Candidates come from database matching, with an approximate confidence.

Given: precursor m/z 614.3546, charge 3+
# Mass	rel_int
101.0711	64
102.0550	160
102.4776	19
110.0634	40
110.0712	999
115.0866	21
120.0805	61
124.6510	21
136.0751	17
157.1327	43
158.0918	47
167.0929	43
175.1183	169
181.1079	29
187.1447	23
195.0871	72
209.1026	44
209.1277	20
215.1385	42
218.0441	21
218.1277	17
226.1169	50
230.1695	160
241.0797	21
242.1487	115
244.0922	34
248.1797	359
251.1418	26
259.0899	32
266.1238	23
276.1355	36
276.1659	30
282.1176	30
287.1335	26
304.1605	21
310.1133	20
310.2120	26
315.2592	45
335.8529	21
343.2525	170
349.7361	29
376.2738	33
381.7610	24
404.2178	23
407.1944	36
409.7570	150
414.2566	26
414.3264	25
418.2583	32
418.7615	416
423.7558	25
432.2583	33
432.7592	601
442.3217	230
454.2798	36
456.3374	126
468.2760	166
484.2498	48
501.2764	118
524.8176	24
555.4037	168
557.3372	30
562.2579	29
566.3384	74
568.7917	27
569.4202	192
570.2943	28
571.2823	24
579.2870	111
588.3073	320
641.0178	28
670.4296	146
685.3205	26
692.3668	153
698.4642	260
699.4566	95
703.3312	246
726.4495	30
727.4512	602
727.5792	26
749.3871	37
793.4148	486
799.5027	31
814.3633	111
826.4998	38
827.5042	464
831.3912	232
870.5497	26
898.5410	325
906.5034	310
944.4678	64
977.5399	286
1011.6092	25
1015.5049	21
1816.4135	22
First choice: (tmt)-LVIN(deam)GHAITIFQER
Chance of being right: 99%
Modifications: a TMT 6/10/11-plex tag on the N-terminus and deamidation on N4 | Formula: C81[13C]4H138N21[15N]O23 | Precursor mass error: +0.5 ppm | Bonds covered: 12 of 13 | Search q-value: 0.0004 | Protein's organism: Gallus gallus | Order taken from the database: F11-Q12
Marked peaks: 175.1183 y1 | 304.1605 y2 | 579.2870 y4 | 692.3668 y5 | 793.4148 y6 | 906.5034 y7 | 977.5399 y8 | 343.2525 b1 | 442.3217 b2 | 555.4037 b3 | 670.4296 b4 | 727.4512 b5 | 432.7592 b6^2 | 468.2760 b7^2 | 524.8176 b8^2 | 158.0918 y1-NH3 | 287.1335 y2-NH3 | 562.2579 y4-NH3 | 423.7558 b6-H2O^2 | 566.3384 b9-H2O^2 | 315.2592 a1 | 414.3264 a2 | 699.4566 a5 | 167.0929 int(GH-CO) | 181.1079 int(HA-CO) | 187.1447 int(IT-CO) | 195.0871 int(GH) | 209.1026 int(HA) | 215.1385 int(IT) | 266.1238 int(GHA) | 310.1133 int(N(deam)GH) | 101.0711 immonium Q | 102.0550 immonium E | 110.0712 immonium H | 120.0805 immonium F | 230.1695 cleaved tag

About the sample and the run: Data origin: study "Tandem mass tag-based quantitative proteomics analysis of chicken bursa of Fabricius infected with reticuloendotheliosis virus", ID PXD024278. The sample comes from Gallus gallus. Sample conditions: strain: specific-pathogen-free chicken; material: bursa of Fabricius; fraction: 8. The protease used was trypsin. MS instrument: Q Exactive Plus | fragmentation: HCD.